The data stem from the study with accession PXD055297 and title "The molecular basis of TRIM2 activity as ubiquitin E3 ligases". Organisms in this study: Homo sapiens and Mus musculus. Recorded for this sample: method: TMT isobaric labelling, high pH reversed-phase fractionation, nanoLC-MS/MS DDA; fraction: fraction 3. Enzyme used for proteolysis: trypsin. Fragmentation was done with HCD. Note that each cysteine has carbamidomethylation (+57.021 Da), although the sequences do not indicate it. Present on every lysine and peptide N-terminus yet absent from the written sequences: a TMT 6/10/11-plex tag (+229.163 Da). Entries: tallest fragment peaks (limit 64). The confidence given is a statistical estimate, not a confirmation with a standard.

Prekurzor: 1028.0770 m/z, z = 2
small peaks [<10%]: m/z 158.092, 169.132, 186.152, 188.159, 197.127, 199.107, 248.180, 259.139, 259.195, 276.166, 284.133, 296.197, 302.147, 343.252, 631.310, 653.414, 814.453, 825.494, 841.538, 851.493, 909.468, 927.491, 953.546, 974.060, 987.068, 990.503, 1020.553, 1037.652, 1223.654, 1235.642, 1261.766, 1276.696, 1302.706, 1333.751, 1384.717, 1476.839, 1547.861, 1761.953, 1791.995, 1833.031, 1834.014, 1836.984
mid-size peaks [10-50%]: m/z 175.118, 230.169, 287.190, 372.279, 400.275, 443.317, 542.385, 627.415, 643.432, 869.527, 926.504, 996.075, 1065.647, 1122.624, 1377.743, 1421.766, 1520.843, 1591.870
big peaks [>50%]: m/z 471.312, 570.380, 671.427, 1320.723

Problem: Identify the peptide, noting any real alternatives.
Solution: GLAVTPTPVPVVGSQM[+15.9949]TR
Assignment confidence: 0.98
Runners-up: none in contention

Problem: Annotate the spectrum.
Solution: 471.312 is b3; 570.380 is b4; 1320.723 is y13-CH4SO; 671.427 is b5; 400.275 is b2; 996.075 is precursor-CH4SO^2+; 230.169 is tag ion; 287.190 is b1; 926.504 is y9-CH4SO; 1122.624 is y11-CH4SO; 542.385 is a4; 372.279 is a2; 1421.766 is y14-CH4SO; 443.317 is a3; 175.118 is y1; 1065.647 is b9; 869.527 is b7; 1520.843 is y15-CH4SO; 1591.870 is y16-CH4SO; 643.432 is a5; 197.127 is int PV; 653.414 is b5-H2O; 169.132 is int PV-CO; 1037.652 is a9; 276.166 is y2; 990.503 is y9; 259.195 is a1; 631.310 is y6-CH4SO; 259.139 is y2-NH3; 1384.717 is y13; 296.197 is int VPV; 1261.766 is b11; 199.107 is int TP; 158.092 is y1-NH3